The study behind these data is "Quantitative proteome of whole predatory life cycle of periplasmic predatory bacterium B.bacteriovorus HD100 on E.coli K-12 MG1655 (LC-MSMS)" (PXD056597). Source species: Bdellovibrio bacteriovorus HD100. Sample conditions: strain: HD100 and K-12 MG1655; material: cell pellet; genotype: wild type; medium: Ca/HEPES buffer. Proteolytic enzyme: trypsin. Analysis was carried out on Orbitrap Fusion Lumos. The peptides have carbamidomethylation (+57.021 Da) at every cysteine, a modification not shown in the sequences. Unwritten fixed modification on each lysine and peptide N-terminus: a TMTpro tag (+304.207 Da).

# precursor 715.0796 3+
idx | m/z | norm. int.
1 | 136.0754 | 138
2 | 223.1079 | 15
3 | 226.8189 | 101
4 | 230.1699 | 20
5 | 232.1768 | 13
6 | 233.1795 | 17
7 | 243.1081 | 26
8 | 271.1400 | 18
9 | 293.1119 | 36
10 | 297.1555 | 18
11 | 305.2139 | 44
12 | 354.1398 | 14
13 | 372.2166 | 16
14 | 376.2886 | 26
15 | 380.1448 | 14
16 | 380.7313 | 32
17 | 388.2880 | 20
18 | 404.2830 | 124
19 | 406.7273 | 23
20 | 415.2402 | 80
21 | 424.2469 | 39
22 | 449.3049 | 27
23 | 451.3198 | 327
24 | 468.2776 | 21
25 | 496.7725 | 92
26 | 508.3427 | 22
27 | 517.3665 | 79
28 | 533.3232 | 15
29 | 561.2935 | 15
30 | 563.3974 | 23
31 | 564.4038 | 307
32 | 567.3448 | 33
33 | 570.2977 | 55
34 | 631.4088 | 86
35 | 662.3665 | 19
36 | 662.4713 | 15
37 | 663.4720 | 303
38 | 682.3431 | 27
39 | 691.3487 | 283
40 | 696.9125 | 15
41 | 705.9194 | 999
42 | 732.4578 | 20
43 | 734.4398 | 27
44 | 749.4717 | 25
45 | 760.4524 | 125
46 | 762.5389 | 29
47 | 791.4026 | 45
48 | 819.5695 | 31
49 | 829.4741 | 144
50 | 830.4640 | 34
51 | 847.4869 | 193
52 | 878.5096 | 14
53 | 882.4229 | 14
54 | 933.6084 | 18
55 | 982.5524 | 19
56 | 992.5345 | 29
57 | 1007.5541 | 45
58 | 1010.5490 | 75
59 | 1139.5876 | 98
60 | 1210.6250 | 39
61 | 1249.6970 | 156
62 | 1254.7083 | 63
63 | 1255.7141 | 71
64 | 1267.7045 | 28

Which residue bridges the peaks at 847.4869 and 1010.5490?
The distance between the peaks is 163.0621, which fits the residue mass of tyrosine (Y), 163.0633.

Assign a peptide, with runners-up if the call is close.
  VLNESYEANGVVLK, probability 99%

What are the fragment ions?
136.0754 = imm Y; 243.1081 = int ANG; 271.1400 = int NGV; 293.1119 = int YE; 305.2139 = tag ion; 376.2886 = a1; 380.1448 = int ESY; 404.2830 = b1; 451.3198 = y1; 517.3665 = b2; 564.4038 = y2; 567.3448 = y8++; 631.4088 = b3; 663.4720 = y3; 732.4578 = a4; 760.4524 = b4; 762.5389 = y4; 819.5695 = y5; 829.4741 = b5-H2O; 830.4640 = b5-NH3; 847.4869 = b5; 933.6084 = y6; 982.5524 = a6; 992.5345 = b6-H2O; 1010.5490 = b6; 1139.5876 = b7; 1210.6250 = b8

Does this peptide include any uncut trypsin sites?
No site was missed.

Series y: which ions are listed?
y1, y2, y3, y4, y5, y6 and y8.

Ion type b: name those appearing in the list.
b1, b2, b3, b4, b5, b6, b7 and b8.

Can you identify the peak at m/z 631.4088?
Peak at m/z 631.4088, assigned b3: the first 3 residues (VLN), charge 1+.